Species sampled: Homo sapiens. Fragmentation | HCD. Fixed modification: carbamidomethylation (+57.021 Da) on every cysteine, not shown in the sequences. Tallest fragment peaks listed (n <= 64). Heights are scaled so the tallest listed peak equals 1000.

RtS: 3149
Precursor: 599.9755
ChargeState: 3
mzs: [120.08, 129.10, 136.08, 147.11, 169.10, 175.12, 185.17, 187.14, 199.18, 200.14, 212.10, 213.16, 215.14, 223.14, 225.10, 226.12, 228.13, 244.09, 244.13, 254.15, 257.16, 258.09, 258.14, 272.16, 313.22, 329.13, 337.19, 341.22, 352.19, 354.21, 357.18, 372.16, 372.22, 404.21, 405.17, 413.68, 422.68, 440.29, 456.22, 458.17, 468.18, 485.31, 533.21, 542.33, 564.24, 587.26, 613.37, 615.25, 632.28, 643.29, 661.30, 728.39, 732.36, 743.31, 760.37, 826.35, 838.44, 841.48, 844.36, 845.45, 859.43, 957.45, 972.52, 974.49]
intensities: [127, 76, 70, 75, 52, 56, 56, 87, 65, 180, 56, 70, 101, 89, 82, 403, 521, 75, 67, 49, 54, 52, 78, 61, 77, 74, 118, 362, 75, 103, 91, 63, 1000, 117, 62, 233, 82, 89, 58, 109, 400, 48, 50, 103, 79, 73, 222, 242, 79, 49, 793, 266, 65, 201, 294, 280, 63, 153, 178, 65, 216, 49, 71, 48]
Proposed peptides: {"HSENFQTLLDAGLPQK": "99%"}
Modified residues: none
Chemical formula: C79H124N22O26
Calculated mass: 1796.9057 Da
Precursor mass error: -0.6 ppm
Intensity explained: 52%
Bond coverage: 12 of 15
From protein: Heterogeneous nuclear ribonucleoprotein Q (SYNCRIP, O60506)
Position in protein: 23-38
Taxon: Homo sapiens
Precursor neutral mass: 1796.905 Da
Order taken from the database: H1-S2, E3-N4, P14-Q15
Peak labels:
372.22	y3
226.12	int PQ
468.18	b4
826.35	b7-H2O
728.39	y7
615.25	b5
413.68	b7-H2O++
613.37	y6
743.31	b6
844.36	b7
841.48	y8
120.08	imm. F
354.21	y3-H2O
542.33	y5
215.14	int TL
357.18	int LDAG
187.14	int TL-CO
225.10	b2
422.68	b7++
258.14	y2-NH3
129.10	y1-H2O
147.11	y1
244.09	int EN
587.26	a5
372.16	b6++
257.16	y2-H2O
485.31	y4